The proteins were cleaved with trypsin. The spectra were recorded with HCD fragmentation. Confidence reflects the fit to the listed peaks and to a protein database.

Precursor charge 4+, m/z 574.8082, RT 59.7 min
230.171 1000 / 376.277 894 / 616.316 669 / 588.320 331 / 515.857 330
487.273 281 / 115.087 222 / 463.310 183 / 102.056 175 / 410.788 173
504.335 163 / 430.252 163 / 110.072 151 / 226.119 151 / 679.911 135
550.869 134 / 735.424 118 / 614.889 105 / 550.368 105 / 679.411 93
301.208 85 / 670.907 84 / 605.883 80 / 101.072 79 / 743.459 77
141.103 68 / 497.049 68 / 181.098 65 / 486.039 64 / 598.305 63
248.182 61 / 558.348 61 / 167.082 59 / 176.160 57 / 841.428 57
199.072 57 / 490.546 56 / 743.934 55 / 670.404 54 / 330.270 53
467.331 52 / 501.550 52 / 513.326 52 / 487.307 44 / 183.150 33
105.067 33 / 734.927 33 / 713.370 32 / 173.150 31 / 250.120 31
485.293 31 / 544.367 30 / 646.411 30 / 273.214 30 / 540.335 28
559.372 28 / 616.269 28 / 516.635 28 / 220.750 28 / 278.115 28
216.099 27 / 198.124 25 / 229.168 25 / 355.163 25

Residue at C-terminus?
Lysine, i.e. K.

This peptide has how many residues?
Residues: 14.

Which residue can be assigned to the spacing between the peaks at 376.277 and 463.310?
The distance between the peaks is 87.033, which fits the residue mass of serine (S), 87.032.

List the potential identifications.
(tmt)-AEGEPQEES(ph)PLK(tmt)SK(tmt)
Chance of being right: 99%

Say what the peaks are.
- 376.277: y(1)
- 463.310: y(2)
- 410.788: y(3)^2
- 467.331: y(4)^2
- 515.857: y(5)^2
- 301.208: b(1)
- 430.252: b(2)
- 487.273: b(3)
- 616.316: b(4)
- 713.370: b(5)
- 841.428: b(6)
- 550.368: y(6)-98^2
- 614.889: y(7)-98^2
- 679.411: y(8)-98^2
- 598.305: b(4)-18
- 273.214: a(1)
- 588.320: a(4)
- 198.124: PQ-28 internal
- 226.119: PQ internal
- 355.163: EPQ internal
- 101.072: imm(Q)
- 102.056: imm(E)
- 230.171: intact tag
- 550.869: y(6)-98^2 iso1
- 679.911: y(8)-98^2 iso1

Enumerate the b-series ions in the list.
b1, b2, b3, b4, b5 and b6.